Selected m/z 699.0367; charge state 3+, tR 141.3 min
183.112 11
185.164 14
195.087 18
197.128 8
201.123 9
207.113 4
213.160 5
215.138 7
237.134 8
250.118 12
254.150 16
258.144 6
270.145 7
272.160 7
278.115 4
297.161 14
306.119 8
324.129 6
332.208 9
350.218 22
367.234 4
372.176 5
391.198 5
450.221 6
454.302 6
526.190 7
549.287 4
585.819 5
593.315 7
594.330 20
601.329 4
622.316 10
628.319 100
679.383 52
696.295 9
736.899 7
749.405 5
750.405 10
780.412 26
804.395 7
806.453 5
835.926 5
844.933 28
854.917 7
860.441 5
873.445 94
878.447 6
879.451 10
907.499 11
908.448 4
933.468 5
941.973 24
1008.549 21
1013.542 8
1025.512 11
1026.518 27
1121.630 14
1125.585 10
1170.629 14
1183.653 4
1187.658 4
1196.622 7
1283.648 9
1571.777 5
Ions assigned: 593.315 [y4] | 297.161 [y4++] | 1187.658 [y10] | 594.330 [y10++] | 679.383 [y12++ +GL] | 736.899 [y13++ +D] | 780.412 [y14++ +S] | 844.933 [y15++ +E] | 873.445 [y16++ +G] | 941.973 [y17++ +H] | 628.319 [y17+++] | 213.160 [b2 +LV] | 350.218 [b3 +H] | 908.448 [b9] | 804.395 [y6-NH3] | 1170.629 [y10-NH3] | 585.819 [y10-NH3++] | 835.926 [y15-H2O++] | 933.468 [y17-NH3++] | 332.208 [b3-H2O] | 185.164 [a2] | 195.087 [int HG] | 237.134 [int VH] | 306.119 [int HGE-H2O] | 324.129 [int HGE] | 367.234 [int PGLV]
Sequence: LVHGESDGLPGLVIDRFDR [0.90]
Precursor error: +1.2 ppm
Intensity explained: 61%
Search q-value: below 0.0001
Protein: Uncharacterized protein (CT1213, Q8KD42)
Protein positions: 102-120
Taxon: Chlorobaculum tepidum
Measured neutral mass: 2094.088 Da
Further peaks fit a co-eluting peptide: NYLTTYLNGALR (2+), giving 278.115 [b2] | 391.198 [b3] | 806.453 [y7] | 907.499 [y8] | 1008.549 [y9] | 1121.630 [y10]

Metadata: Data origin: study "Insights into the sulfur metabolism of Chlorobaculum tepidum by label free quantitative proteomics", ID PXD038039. Derived from Chlorobaculum tepidum TLS. Sample details: material: whole cell lysate; time: 20 hours post incubation. Peptides were produced with trypsin as the protease. Fragmentation | HCD.